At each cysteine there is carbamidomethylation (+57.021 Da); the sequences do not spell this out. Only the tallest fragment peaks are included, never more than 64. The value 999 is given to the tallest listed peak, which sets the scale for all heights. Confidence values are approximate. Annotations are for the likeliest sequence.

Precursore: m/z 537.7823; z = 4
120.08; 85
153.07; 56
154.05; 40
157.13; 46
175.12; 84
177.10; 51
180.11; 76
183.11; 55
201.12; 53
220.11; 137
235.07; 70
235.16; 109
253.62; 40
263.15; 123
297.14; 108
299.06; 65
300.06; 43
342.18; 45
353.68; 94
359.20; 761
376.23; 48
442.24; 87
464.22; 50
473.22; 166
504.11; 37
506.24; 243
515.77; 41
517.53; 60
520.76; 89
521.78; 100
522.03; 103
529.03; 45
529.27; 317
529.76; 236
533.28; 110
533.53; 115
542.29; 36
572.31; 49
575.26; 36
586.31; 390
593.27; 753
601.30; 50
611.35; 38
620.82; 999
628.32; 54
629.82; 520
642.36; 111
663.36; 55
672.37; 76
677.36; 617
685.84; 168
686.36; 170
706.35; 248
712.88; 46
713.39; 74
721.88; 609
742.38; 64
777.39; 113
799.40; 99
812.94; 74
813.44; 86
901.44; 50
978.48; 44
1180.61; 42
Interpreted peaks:
175.12 → y1
180.11 → y3^2
183.11 → int(LS-H2O)
201.12 → int(LS)
235.07 → int(SM(ox))
235.16 → a2
253.62 → y4^2
263.15 → b2
297.14 → y5^2
342.18 → y3-NH3
353.68 → y6^2
359.20 → y3
376.23 → b3
442.24 → y4-CH4SO
464.22 → b8-H2O^2
473.22 → b8^2
506.24 → y4
520.76 → b9-H2O^2
521.78 → precursor-CH4SO^4
522.03 → precursor-CH4SO^4 M+1
529.27 → y5-CH4SO
529.76 → b9^2
533.28 → precursor-H2O^4
533.53 → precursor-NH3^4
575.26 → y5-H2O
586.31 → b10^2
593.27 → y5
620.82 → b11-H2O^2
629.82 → b11^2
642.36 → y6-CH4SO
677.36 → b12-H2O^2
686.36 → b12^2
706.35 → y6
712.88 → b13-H2O^2
713.39 → y7-CH4SO
721.88 → b13^2
777.39 → y7
812.94 → b15-H2O^2
813.44 → b15-H2O^2 M+1
Candidate: (+26)-VHINGCHTLLSLALSM(ox)PSR [good]
Modifications: an acetaldehyde adduct on the N-terminus and oxidation on M16; Error: +1.0 ppm; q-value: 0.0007; Protein match: Condensin complex subunit dpy-26 (dpy-26, G5EGE9); Protein's organism: Caenorhabditis elegans

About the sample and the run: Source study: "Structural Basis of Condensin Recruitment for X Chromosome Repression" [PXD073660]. The sample was taken from Caenorhabditis elegans. The sample: treatment: BS3 cross-linking; dose: 0.5 mM BS3; extract: in-gel trypsin digest of cross-linked bands. Enzymatic digestion was performed using trypsin. Source instrument: Orbitrap Ascend.